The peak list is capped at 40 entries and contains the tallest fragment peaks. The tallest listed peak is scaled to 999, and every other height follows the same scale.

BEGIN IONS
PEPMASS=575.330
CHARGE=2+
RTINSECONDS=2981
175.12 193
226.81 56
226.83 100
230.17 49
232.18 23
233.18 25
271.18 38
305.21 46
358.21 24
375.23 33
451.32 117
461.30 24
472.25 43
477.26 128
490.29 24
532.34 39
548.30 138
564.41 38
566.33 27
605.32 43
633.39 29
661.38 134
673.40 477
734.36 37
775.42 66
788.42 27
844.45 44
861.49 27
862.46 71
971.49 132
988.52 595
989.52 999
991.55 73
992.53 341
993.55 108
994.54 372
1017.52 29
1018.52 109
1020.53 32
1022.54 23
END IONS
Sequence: [+304.2071]-GDALNSLR
Match probability: 99%
Mods: a TMTpro tag on the N-terminus
Cleavages seen: 7 of 7
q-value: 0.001
Protein match: Tetratricopeptide repeat protein (Bd3409, Q6MHX5)
Species: Bdellovibrio bacteriovorus
Neutral mass: 1148.645 Da
Annotated peaks:
- y1, 175.12
- y2-NH3, 271.18
- cleaved tag, 305.21
- y3-NH3, 358.21
- y3, 375.23
- y4-NH3, 472.25
- b2, 477.26
- b3, 548.30
- a4, 633.39
- b4, 661.38
- y6, 673.40
- b5, 775.42
- y7, 788.42
- b6-H2O, 844.45
- b6, 862.46

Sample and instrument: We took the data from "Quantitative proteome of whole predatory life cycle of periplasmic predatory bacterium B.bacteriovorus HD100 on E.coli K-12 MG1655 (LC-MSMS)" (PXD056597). Sample origin: Bdellovibrio bacteriovorus HD100. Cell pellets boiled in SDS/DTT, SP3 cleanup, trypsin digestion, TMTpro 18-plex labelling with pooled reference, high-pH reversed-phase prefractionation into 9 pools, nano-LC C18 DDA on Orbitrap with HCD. Sample conditions: strain: HD100 and K-12 MG1655; material: cell pellet; genotype: wild type; medium: Ca/HEPES buffer. Peptides were generated by digestion with trypsin. Spectra were acquired on Orbitrap Fusion Lumos.